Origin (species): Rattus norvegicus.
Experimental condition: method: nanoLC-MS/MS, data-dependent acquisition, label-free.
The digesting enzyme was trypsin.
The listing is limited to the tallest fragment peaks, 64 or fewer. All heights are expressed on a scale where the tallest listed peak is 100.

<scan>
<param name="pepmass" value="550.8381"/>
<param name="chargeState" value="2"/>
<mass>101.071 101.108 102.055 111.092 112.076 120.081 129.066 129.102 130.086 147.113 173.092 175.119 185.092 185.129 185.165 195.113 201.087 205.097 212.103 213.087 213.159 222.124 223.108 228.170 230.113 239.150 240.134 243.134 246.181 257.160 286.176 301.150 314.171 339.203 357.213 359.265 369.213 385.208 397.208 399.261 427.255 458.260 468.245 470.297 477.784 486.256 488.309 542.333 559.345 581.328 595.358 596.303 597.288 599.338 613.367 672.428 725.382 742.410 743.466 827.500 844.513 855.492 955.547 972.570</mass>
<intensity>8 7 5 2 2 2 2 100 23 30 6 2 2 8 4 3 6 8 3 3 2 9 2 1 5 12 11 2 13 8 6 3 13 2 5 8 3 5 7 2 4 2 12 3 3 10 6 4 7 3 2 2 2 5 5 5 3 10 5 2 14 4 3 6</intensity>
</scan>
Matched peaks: 147.11 y1 +K | 246.18 y2 +V | 359.27 y3 +L | 488.31 y4 +E | 559.35 y5 +A | 672.43 y6 +L | 743.47 y7 +A | 844.51 y8 +T | 972.57 y9 +Q | 257.16 b2 +KQ | 542.33 b5 +TAL | 613.37 b6 +A | 742.41 b7 +E | 855.49 b8 +L | 477.78 b9(2+) +V | 129.10 y1-18 | 130.09 y1-17 | 228.17 y2-18 | 470.30 y4-18 | 955.55 y9-17 | 239.15 b2-18 | 240.13 b2-17 | 595.36 b6-18 | 725.38 b7-17 | 101.11 a1 | 827.50 a8 | 173.09 TA internal | 185.13 AL internal | 185.17 LV-28 internal | 201.09 AE internal | 212.10 QT-18 internal | 213.16 LV internal | 230.11 QT internal | 243.13 EL internal | 286.18 TAL internal | 301.15 QTA internal | 314.17 LAE internal | 357.21 TALA internal | 385.21 ALAE internal | 427.26 LAEL internal | 101.07 immonium Q | 102.06 immonium E
Peptide matches:
* KQTALAELVK [confident]
Theoretical neutral mass: 1099.6601 Da
Precursor error: +1.4 ppm
Protein match: Albumin (Alb, P02770)
Location: 549-558
Species: Rattus norvegicus
Measured neutral mass: 1099.662 Da